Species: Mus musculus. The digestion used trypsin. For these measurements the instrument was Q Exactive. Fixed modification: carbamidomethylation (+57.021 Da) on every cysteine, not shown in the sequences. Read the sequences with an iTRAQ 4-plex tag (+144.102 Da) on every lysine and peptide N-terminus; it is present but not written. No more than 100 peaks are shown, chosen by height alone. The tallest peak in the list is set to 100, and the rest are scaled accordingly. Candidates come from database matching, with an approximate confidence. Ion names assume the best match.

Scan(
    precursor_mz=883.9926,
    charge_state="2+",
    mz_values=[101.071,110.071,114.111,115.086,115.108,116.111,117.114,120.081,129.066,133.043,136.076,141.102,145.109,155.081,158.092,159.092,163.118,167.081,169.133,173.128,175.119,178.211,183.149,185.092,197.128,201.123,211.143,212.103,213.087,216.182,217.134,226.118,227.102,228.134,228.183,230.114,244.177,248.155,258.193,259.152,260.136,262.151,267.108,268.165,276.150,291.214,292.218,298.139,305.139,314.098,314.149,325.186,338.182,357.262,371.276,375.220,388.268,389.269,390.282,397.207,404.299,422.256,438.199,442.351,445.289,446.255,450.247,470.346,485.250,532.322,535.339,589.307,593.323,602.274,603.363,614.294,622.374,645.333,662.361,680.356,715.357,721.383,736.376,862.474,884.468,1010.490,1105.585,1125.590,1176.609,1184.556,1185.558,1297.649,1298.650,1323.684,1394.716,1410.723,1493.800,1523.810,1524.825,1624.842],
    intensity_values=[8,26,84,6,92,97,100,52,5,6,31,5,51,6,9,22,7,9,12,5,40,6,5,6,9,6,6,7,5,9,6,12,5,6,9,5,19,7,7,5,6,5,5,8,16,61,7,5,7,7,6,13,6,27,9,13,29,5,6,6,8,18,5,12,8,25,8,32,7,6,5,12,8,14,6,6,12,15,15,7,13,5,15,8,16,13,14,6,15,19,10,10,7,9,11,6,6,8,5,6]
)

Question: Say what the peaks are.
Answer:
114.111: reporter ion
115.108: reporter ion
116.111: reporter ion
117.114: reporter ion
120.081: imm F
136.076: imm Y
145.109: whole tag
158.092: y1-17
175.119: y1
216.182: a1
244.177: b1
268.165: internal PGL
338.182: y2
357.262: b2
397.207: internal PGLE
442.351: a3
470.346: b3
485.250: y3
614.294: y4
1010.490: y8
1184.556: y10
1185.558: y10 iso1
1297.649: y11
1298.650: y11 iso1
1410.723: y12
1523.810: y13
1524.825: y13 iso1

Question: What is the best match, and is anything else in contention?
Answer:
- VLLLSSPGLEEFYR (0.99)

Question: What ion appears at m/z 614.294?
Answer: Peak m/z 614.294 -> y4: the last 4 residues (EFYR), charge 1+.

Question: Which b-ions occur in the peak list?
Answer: b1, b2 and b3.

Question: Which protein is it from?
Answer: Cell cycle and apoptosis regulator protein 2 (Ccar2, Q8VDP4), residues 310 to 323.